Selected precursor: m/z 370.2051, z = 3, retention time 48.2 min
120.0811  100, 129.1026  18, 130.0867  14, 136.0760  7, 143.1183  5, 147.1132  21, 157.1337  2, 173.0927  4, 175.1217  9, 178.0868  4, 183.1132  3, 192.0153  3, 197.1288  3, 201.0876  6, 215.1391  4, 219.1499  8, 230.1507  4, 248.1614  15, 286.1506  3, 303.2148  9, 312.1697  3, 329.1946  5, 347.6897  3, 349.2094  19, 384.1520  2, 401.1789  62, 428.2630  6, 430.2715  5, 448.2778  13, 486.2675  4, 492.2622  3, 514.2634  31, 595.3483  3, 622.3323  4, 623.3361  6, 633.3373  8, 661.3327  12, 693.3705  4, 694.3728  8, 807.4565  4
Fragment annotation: {"120.0811": "Imm-F", "129.1026": "y1-18", "130.0867": "y1-17", "147.1132": "y1", "230.1507": "y2-18", "248.1614": "y2", "286.1506": "b2", "349.2094": "y3", "384.1520": "b3-17", "401.1789": "b3", "430.2715": "y4-18", "448.2778": "y4", "486.2675": "a4", "514.2634": "b4", "595.3483": "y5", "633.3373": "a5", "661.3327": "b5"}
Call: REDIFVTTK
Match confidence: 50%
Other possibilities: REDLFVTTK (confidence 50%)
The sequence fits with Ile and with Leu.

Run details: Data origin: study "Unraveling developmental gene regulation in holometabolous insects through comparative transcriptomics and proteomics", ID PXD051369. Species: Bombyx mori. Sample conditions: material: whole animal; time: pupa, day 3 post-pupation; stage: pupa. Digestion enzyme: trypsin. Recorded with HCD fragmentation (instrument: Orbitrap Exploris 480).